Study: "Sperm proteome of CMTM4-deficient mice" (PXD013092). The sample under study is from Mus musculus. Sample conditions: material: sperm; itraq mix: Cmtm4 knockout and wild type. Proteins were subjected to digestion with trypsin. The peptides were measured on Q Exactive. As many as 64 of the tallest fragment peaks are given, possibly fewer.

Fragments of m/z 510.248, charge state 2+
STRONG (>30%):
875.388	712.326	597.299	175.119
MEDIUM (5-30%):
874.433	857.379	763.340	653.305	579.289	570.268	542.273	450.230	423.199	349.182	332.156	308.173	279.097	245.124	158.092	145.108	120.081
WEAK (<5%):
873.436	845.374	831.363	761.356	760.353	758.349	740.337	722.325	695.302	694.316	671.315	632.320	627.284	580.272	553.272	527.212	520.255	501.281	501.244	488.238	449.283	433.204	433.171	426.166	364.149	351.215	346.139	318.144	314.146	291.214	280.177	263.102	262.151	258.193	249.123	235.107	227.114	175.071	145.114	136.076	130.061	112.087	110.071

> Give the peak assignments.
175.12 is y1 +R, 262.15 is y2 +S, 349.18 is y3 +S, 450.23 is y4 +T, 597.30 is y5 +F, 712.33 is y6 +D, 308.17 is b1 +[iTRAQ4plex]-Y, 423.20 is b2 +D, 570.27 is b3 +F, 671.32 is b4 +T, 758.35 is b5 +S, 845.37 is b6 +S, 158.09 is y1-NH3, 245.12 is y2-NH3, 332.16 is y3-NH3, 433.20 is y4-NH3, 579.29 is y5-H2O, 580.27 is y5-NH3, 694.32 is y6-H2O, 695.30 is y6-NH3, 653.31 is b4-H2O, 740.34 is b5-H2O, 280.18 is a1, 542.27 is a3, 501.24 is parent-H2O++, 175.07 is internal SS, 235.11 is internal DF-CO, 249.12 is internal FT, 263.10 is internal DF, 346.14 is internal DFT-H2O, 364.15 is internal DFT, 112.09 is Imm-R-NH3, 120.08 is Imm-F, 136.08 is Imm-Y, 145.11 is tag ion

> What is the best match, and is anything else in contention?
[iTRAQ4plex]-YDFTSSR (0.99)